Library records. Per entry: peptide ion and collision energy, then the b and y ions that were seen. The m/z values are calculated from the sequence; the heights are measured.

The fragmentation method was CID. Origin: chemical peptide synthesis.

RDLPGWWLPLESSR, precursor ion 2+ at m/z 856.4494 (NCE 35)
262.151 ... 1 (y2);
272.135 ... 27 (b2);
349.183 ... 34 (y3);
385.219 ... 13 (b3);
401.227 ... 1 (y7^2);
456.230 ... 1 (b7^2);
478.226 ... 5 (y4);
482.272 ... 2 (b4);
494.267 ... 1 (y8^2);
512.772 ... 2 (b8^2);
539.294 ... 7 (b5);
561.298 ... 1 (b9^2);
587.306 ... 1 (y9^2);
591.310 ... 3 (y5);
615.817 ... 1 (y10^2);
664.343 ... 4 (y11^2);
682.362 ... 2 (b11^2);
688.362 ... 57 (y6);
720.885 ... 4 (y12^2);
725.373 ... 18 (b6);
769.394 ... 1 (b13^2);
778.399 ... 1 (y13^2);
801.446 ... 28 (y7);
911.452 ... 32 (b7);
987.526 ... 29 (y8);
1024.536 ... 100 (b8);
1121.589 ... 2 (b9);
1173.605 ... 12 (y9);
1230.627 ... 14 (y10);
1234.673 ... 14 (b10);
1327.679 ... 62 (y11);
1363.716 ... 56 (b11);
1440.763 ... 74 (y12);
1450.748 ... 6 (b12);
1537.780 ... 15 (b13);
1555.790 ... 21 (y13)

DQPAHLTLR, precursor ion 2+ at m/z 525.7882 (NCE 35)
175.119 ... 3 (y1);
244.093 ... 16 (b2);
275.124 ... 1 (b5^2);
288.203 ... 2 (y2);
320.200 ... 17 (y5^2);
341.146 ... 2 (b3);
355.719 ... 3 (y6^2);
382.190 ... 1 (b7^2);
389.251 ... 8 (y3);
404.245 ... 100 (y7^2);
412.183 ... 2 (b4);
468.275 ... 17 (y8^2);
502.335 ... 19 (y4);
549.242 ... 6 (b5);
639.394 ... 17 (y5);
662.326 ... 3 (b6);
710.431 ... 7 (y6);
763.373 ... 1 (b7);
807.484 ... 83 (y7);
876.457 ... 2 (b8)

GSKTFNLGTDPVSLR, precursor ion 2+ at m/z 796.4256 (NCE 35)
273.156 ... 2 (b3);
288.203 ... 1 (y2);
374.203 ... 3 (b4);
375.235 ... 5 (y3);
474.303 ... 2 (y4);
511.251 ... 1 (b10^2);
521.272 ... 5 (b5);
536.293 ... 1 (y10^2);
571.356 ... 100 (y5);
609.828 ... 1 (y11^2);
635.315 ... 4 (b6);
660.351 ... 1 (y12^2);
686.383 ... 10 (y6);
709.370 ... 1 (b14^2);
724.399 ... 12 (y13^2);
748.399 ... 17 (b7);
767.915 ... 1 (y14^2);
787.431 ... 43 (y7);
805.420 ... 1 (b8);
844.452 ... 60 (y8);
906.468 ... 3 (b9);
957.536 ... 18 (y9);
1021.495 ... 63 (b10);
1071.579 ... 22 (y10);
1118.548 ... 1 (b11);
1217.616 ... 5 (b12);
1218.648 ... 17 (y11);
1304.648 ... 1 (b13);
1319.695 ... 15 (y12);
1417.732 ... 4 (b14)